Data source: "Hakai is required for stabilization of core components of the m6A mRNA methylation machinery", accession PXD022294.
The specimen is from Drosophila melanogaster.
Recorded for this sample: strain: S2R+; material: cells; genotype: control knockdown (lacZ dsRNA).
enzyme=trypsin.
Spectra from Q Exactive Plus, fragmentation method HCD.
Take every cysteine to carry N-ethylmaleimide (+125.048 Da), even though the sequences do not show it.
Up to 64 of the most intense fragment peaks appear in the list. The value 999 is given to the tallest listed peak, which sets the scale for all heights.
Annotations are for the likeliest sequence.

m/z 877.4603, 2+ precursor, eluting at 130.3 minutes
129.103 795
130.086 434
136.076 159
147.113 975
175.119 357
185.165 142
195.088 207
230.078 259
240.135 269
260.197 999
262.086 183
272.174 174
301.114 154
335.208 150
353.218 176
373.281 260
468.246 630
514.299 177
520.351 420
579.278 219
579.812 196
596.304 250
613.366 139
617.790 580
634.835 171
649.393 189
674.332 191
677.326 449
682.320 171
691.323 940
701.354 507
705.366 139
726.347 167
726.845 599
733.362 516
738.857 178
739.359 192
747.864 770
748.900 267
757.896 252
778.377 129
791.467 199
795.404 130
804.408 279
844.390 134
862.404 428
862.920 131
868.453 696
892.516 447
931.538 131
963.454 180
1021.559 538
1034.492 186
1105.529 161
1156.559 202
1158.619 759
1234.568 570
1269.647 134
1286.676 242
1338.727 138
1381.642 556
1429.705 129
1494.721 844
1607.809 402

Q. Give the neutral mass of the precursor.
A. That works out to 1752.906 Da: (m/z − 1.00728) × 2.

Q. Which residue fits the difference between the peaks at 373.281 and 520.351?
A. The step is 147.070; phenylalanine (F) has residue mass 147.068 and matches it.

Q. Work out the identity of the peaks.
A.
y1	147.113
y2	260.197
y3	373.281
y4	520.351
y5	649.393
y7	791.467
y8	892.516
y9	1021.559
y10	1158.619
y10++	579.812
y11	1286.676
y12++	701.354
y13++	757.896
b2	240.135
b3	353.218
b4	468.246
b5	596.304
b6	733.362
b7	862.404
b8	963.454
b9	1034.492
b10	1105.529
b11	1234.568
b11++	617.790
b12	1381.642
b12++	691.323
b13	1494.721
b13++	747.864
b14	1607.809
b14++	804.408
y1-H2O	129.103
y1-NH3	130.086
y11-NH3	1269.647
y11-H2O++	634.835
b3-H2O	335.208
b5-NH3	579.278
b7-H2O	844.390
b12-H2O++	682.320
b13-H2O++	738.857
b13-NH3++	739.359
b14-H2O++	795.404
a6	705.366
precursor-H2O++	868.453

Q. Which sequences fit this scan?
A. [Gln->pyro-Glu]-QKIDQHETAAEFLIK
Assignment confidence: confident

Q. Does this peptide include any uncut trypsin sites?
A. Missed sites: 1, after K2.

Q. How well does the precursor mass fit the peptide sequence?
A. Against the calculated m/z of 877.4596, the error is +0.8 ppm.

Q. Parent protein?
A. Karst, isoform E (kst, A8JNJ6), residues 2565 to 2579.

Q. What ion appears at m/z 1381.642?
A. The peak at m/z 1381.642 is assigned to b12, which represents the first 12 residues (QKIDQHETAAEF), charge 1+.